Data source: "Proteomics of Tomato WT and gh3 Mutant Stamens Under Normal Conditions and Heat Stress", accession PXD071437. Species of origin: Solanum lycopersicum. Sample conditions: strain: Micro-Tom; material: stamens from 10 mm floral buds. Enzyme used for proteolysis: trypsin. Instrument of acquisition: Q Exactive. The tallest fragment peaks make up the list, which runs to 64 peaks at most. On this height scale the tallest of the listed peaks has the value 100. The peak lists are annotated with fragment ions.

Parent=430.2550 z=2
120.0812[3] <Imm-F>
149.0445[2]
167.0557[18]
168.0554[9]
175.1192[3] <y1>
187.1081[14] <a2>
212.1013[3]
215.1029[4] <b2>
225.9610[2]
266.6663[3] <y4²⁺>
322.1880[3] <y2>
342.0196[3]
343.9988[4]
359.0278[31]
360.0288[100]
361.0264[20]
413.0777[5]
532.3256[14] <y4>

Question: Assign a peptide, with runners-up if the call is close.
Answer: DVLPLFR
Estimated probability: 0.98

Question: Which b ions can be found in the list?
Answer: b2.